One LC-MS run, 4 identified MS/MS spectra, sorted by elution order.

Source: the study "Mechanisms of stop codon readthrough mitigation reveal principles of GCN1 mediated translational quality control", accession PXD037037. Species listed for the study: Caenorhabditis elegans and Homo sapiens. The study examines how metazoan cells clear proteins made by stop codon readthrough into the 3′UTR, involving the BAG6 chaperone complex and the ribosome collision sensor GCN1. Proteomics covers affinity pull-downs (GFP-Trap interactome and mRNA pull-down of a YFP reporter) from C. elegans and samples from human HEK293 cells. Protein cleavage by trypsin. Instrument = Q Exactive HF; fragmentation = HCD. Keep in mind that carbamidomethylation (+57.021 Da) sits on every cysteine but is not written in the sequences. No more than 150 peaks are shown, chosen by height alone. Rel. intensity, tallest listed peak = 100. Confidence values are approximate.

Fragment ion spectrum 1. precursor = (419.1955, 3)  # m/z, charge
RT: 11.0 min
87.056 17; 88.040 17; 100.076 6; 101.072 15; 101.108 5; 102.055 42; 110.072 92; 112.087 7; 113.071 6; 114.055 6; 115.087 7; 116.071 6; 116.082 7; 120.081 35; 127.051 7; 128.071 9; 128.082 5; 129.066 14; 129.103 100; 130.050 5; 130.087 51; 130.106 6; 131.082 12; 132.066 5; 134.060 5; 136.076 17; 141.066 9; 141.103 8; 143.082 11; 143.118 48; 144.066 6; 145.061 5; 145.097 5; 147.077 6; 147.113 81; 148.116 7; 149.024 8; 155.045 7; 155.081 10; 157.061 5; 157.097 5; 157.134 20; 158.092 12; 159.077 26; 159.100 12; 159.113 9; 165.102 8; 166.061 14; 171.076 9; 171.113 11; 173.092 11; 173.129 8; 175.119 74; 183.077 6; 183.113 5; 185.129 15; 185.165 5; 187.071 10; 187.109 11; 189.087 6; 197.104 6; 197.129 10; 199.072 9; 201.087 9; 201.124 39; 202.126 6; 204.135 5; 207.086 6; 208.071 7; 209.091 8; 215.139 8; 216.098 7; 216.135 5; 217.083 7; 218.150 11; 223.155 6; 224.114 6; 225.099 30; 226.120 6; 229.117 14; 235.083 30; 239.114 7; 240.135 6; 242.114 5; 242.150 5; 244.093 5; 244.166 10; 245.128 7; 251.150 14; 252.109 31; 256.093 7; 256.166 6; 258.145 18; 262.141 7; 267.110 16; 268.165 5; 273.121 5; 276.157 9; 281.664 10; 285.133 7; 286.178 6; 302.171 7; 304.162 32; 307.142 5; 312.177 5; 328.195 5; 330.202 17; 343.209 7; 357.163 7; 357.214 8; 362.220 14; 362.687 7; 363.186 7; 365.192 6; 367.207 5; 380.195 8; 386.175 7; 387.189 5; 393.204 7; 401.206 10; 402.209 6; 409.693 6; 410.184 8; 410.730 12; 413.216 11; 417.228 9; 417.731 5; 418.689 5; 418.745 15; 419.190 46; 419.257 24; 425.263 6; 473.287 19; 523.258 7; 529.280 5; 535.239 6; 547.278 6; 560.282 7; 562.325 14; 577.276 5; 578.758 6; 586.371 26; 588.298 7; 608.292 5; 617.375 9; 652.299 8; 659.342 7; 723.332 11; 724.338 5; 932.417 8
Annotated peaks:
147.11 y1 +K
276.16 y2 +E
413.22 y3 +H
560.28 y4 +F
409.69 y6^2 +EE
932.42 y7 +N
535.24 y8^2 +H
357.16 y8^3
578.76 y9^2 +S
386.18 y9^3
187.11 b2 +VS
129.10 y1-H2O
130.09 y1-NH3
258.15 y2-H2O
159.11 a2
87.06 N immonium
101.11 K immonium
102.06 E immonium
110.07 H immonium
120.08 F immonium
130.11 y1-H2O M+1
148.12 y1 M+1
Call: VSHNEEFHEK
ID confidence: 99%
Residues whose order the peaks leave open: none

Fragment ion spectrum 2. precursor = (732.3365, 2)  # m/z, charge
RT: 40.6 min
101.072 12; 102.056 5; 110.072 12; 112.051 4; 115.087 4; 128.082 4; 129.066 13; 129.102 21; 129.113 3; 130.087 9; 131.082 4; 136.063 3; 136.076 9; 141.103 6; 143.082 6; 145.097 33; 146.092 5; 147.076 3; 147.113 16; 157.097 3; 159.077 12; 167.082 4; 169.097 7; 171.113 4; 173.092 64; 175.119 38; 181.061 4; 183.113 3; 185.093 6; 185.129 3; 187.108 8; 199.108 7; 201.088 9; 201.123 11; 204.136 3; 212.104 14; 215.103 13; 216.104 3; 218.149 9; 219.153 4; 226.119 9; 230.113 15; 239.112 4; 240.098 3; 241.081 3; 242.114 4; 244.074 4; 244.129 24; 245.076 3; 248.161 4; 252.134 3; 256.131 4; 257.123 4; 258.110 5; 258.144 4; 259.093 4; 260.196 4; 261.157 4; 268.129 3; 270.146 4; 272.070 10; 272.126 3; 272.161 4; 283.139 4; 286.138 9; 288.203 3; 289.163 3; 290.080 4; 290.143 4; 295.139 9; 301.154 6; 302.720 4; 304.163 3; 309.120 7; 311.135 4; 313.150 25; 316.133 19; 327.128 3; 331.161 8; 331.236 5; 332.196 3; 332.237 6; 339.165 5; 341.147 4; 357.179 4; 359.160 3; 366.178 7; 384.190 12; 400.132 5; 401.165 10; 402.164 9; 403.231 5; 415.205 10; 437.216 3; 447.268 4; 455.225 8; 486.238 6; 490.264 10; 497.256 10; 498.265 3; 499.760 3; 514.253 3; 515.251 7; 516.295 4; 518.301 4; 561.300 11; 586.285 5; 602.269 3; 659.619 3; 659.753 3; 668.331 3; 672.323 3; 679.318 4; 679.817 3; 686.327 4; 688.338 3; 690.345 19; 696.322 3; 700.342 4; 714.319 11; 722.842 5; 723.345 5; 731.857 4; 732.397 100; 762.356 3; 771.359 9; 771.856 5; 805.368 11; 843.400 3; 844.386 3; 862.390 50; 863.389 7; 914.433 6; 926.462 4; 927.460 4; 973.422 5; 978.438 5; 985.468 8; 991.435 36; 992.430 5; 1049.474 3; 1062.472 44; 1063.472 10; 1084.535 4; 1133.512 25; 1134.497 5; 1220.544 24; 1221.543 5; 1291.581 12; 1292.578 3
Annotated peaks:
175.12 y1 +R
290.14 y2 +D
403.23 y3 +I
490.26 y4 +S
561.30 y5 +A
690.35 y6 +E
805.37 y7 +D
862.39 y8 +G
991.44 y9 +E
1062.47 y10 +A
1133.51 y11 +A
1220.54 y12 +S
1291.58 y13 +A
173.09 b2 +TA
244.13 b3 +A
331.16 b4 +S
844.39 y8-H2O
973.42 y9-H2O
226.12 b3-H2O
313.15 b4-H2O
384.19 b5-H2O
455.23 b6-H2O
145.10 a2
115.09 internal AA-CO
131.08 internal AS-CO
143.08 internal AA
159.08 internal AS
183.11 internal SI-H2O
201.09 internal AE
201.12 internal SI
212.10 internal AAS-H2O
230.11 internal AAS
240.10 internal AEG-H2O
245.08 internal DE
258.11 internal AEG
272.13 internal AAE
272.16 internal ASI
301.15 internal AASA
359.16 internal SAAE
102.06 E immonium
129.11 R immonium
863.39 y8 M+1
1063.47 y10 M+1
1221.54 y12 M+1
1292.58 y13 M+1
Call: TAASAAEGDEASIDR
ID confidence: 99%
Residues whose order the peaks leave open: T1-A2

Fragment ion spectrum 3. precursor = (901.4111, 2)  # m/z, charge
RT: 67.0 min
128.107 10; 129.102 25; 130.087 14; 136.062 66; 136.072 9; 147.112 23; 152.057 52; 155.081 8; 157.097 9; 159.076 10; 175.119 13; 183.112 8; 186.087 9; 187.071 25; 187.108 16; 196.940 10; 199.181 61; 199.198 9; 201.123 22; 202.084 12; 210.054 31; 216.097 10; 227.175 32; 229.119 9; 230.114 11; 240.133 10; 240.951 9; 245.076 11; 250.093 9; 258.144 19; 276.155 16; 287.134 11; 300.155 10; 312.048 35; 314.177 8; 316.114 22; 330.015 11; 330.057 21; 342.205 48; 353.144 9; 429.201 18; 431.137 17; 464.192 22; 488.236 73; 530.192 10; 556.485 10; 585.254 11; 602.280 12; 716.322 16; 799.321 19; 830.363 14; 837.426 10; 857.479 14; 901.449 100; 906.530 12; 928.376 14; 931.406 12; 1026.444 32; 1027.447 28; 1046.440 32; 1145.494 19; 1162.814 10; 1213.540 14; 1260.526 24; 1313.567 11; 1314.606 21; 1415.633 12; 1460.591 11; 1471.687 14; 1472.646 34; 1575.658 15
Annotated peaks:
147.11 y1 +K
276.16 y2 +E
488.24 y4 +PD
602.28 y5 +N
716.32 y6 +N
830.36 y7 +N
931.41 y8 +T
1046.44 y9 +D
1145.49 y10 +V
1260.53 y11 +D
1460.59 y13 +AE
1575.66 y14 +D
227.18 b2 +LL
342.21 b3 +D
1314.61 b12
129.10 y1-H2O
130.09 y1-NH3
258.14 y2-H2O
585.25 y5-NH3
199.18 a2
300.16 internal LDA
316.11 internal DAE
429.20 internal LDAE
Call: LLDAEDVDTNNNPDEK
ID confidence: 99%
Residues whose order the peaks leave open: A4-E5, P13-D14

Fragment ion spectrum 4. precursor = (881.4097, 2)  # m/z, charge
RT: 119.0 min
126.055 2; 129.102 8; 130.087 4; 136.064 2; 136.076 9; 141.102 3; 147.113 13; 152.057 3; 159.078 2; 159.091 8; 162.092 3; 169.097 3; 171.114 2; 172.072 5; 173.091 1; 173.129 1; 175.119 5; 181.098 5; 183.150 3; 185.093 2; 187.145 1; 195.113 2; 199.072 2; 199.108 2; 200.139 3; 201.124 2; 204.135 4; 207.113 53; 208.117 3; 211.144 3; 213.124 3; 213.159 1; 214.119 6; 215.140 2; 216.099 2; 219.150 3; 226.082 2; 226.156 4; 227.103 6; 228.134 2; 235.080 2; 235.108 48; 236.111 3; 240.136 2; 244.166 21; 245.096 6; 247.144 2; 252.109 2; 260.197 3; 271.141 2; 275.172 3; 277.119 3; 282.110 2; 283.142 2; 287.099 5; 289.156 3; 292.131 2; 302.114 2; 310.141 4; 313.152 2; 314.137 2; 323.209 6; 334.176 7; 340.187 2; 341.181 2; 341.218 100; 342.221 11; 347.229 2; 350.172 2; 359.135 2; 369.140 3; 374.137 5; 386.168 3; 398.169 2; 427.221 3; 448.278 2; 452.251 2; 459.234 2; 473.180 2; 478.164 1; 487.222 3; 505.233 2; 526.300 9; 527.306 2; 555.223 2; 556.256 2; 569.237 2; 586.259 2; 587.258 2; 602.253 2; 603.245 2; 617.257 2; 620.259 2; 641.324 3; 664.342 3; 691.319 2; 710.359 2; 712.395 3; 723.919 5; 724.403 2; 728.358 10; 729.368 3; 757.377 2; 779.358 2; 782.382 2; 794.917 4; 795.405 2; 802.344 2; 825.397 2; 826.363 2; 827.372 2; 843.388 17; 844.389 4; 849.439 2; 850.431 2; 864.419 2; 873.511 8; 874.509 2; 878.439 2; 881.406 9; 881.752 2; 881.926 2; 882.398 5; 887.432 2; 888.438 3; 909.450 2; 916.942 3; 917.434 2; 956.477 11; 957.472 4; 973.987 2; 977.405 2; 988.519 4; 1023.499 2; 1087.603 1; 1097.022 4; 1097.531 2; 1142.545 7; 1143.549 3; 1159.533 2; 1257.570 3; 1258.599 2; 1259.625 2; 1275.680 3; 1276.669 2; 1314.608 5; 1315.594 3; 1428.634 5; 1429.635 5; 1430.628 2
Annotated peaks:
147.11 y1 +K
244.17 y2 +P
341.22 y3 +P
526.30 y5 +GQ
641.32 y6 +D
728.36 y7 +S
843.39 y8 +D
956.48 y9 +L
1142.55 y10 +W
1257.57 y11 +D
1314.61 y12 +G
1428.63 y13 +N
235.11 b2 +SF
334.18 b3 +V
505.23 b5 +NG
620.26 b6 +D
129.10 y1-H2O
130.09 y1-NH3
226.16 y2-H2O
323.21 y3-H2O
452.25 y4-NH3
826.36 y8-NH3
602.25 b6-H2O
603.25 b6-NH3
207.11 a2
881.41 p^2
172.07 internal NG
195.11 internal PP
214.12 internal VN
219.15 internal FV-CO
247.14 internal FV
271.14 internal VNG
283.14 internal GQP
287.10 internal NGD
302.11 internal DW
359.14 internal GDW
386.17 internal VNGD
398.17 internal DGQP
473.18 internal NGDW
159.09 W immonium
208.12 a2 M+1
236.11 b2 M+1
342.22 y3 M+1
527.31 y5 M+1
827.37 y8-NH3 M+1
844.39 y8 M+1
957.47 y9 M+1
1143.55 y10 M+1
1429.64 y13 M+1
1430.63 y13 M+2
Call: SFVNGDWLDSDGQPPK
ID confidence: 99%
Residues whose order the peaks leave open: S1-F2, G12-Q13